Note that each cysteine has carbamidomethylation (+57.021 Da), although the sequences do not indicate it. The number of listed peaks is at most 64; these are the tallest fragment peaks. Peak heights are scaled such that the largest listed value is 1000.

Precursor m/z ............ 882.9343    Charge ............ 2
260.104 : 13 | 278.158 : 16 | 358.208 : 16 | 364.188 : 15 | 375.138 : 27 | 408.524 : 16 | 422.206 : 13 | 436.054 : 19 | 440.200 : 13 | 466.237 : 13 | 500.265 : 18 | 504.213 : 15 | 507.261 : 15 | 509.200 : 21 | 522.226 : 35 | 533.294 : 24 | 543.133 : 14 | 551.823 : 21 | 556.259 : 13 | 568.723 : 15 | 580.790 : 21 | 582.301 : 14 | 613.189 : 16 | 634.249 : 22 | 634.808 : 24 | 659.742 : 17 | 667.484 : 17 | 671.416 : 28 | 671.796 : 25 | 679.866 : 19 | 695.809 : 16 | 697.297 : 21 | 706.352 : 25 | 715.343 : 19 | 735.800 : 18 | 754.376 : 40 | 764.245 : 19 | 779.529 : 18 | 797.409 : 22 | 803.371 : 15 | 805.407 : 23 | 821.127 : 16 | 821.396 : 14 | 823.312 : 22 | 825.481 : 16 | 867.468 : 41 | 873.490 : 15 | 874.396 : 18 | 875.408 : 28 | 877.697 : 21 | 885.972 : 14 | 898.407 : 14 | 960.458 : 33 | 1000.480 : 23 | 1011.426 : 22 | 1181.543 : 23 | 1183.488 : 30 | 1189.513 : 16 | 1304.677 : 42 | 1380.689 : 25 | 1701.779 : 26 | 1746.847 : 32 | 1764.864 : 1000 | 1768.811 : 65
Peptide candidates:
1. CVVSM[+15.9949]QGNTTSIINPK 0.90
Modified residues: oxidation on M5
Calculated mass: 1763.8546 Da
Precursor error: -0.3 ppm
Explained intensity: 46%
Backbone bonds with an ion: 4 of 15
Neutral mass: 1763.854 Da
Identified fragments: 260.104 is b(2)+; 358.208 is y(3)+; 671.416 is y(6)+; 873.490 is y(8)+; 1764.864 is precursor+

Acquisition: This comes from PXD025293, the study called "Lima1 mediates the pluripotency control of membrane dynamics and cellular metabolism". Sample origin: Mus musculus. Recorded for this sample: treatment: proximity-dependent biotinylation of Lima1 interactors; extract: anti-biotin antibody enrichment of biotinylated peptides. Digestion: trypsin. The data come from timsTOF Pro. Note that fragments of known charge are reported as if singly charged.